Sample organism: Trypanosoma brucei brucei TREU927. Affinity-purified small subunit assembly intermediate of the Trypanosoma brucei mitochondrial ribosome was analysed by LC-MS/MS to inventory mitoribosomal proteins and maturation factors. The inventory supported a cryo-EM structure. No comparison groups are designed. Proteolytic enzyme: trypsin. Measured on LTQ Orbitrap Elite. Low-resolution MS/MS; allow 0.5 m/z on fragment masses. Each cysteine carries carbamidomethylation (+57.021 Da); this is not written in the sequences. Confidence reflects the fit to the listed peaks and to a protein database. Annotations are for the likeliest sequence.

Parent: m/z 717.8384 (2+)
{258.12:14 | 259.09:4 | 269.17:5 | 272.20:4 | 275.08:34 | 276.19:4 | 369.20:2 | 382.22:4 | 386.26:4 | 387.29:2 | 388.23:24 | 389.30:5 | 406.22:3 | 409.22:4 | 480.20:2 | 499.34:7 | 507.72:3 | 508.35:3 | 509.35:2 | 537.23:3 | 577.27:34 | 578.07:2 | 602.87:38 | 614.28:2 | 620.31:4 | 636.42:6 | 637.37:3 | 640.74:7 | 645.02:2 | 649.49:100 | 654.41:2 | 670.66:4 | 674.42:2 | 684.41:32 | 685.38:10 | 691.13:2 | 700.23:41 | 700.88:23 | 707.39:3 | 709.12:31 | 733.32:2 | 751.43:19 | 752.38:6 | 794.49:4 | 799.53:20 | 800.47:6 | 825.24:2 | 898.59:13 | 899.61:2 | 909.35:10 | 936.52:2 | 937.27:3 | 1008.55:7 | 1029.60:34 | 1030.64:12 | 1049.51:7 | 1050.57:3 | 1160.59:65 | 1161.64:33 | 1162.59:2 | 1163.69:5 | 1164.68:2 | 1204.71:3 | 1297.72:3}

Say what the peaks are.
- y2 +PR, 272.20
- y3 +N, 386.26
- y4 +I, 499.34
- y6 +GQ, 684.41
- y7 +D, 799.53
- y8 +V, 898.59
- y9 +M, 1029.60
- y10 +M, 1160.59
- y11 +H, 1297.72
- y11(2+), 649.49
- b2 +HH, 275.08
- b3 +M, 406.22
- b4 +M, 537.23
- b5 +V, 636.42
- b6 +D, 751.43
- b8 +GQ, 936.52
- b9 +I, 1049.51
- b10 +N, 1163.69
- y3-17, 369.20
- b2-17, 258.12
- b3-18, 388.23
- b6-18, 733.32
- precursor-18(2+), 709.12
- b3-18 M+1, 389.30
- b5 M+1, 637.37
- y6 M+1, 685.38
- b6 M+1, 752.38
- y7 M+1, 800.47
- y8 M+1, 899.61
- y9 M+1, 1030.64
- b9 M+1, 1050.57
- y10 M+1, 1161.64
- b10 M+1, 1164.68

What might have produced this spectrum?
HHMMVDGQINPR (99%)

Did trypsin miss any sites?
The peptide contains none.

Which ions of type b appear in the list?
b2, b3, b4, b5, b6, b8, b9 and b10.